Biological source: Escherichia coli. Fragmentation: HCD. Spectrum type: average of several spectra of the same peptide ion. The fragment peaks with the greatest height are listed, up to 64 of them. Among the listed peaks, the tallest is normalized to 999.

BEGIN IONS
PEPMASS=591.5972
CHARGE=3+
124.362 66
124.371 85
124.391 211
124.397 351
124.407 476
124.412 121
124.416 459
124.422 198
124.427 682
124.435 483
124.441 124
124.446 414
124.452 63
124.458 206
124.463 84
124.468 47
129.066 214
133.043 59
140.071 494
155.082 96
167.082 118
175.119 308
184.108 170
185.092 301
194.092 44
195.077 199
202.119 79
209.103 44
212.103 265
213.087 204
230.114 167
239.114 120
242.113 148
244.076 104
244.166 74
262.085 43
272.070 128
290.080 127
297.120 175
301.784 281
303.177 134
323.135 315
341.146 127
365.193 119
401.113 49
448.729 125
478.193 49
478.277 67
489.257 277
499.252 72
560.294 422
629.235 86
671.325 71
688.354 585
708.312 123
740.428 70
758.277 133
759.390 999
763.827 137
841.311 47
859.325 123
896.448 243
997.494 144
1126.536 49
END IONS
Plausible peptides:
- QTQC(cam)EETHAQAWQR | almost certain, 99%
Modified residues: carbamidomethylation on C4
Share of listed intensity explained: 39%
Source protein: Tat proofreading chaperone DmsD (dmsD, P69853)
Taxon: Escherichia coli
Order not shown by the fragments: Q1-T2, C4-E5
Assignments: y1 at 175.119; y2 at 303.177; y3 at 489.257; y4 at 560.294; y5 at 688.354; y6 at 759.390; y7 at 896.448; y7^2 at 448.729; y8 at 997.494; y8^2 at 499.252; y9 at 1126.536; y11^2 at 708.312; b2 at 230.114; y5-17 at 671.325; y12-17^2 at 763.827; b2-18 at 212.103; b2-17 at 213.087; b3-17 at 341.146; b5-18 at 629.235; b6-18 at 758.277; b7-18 at 859.325; a2 at 202.119; Imm-C(cam) at 133.043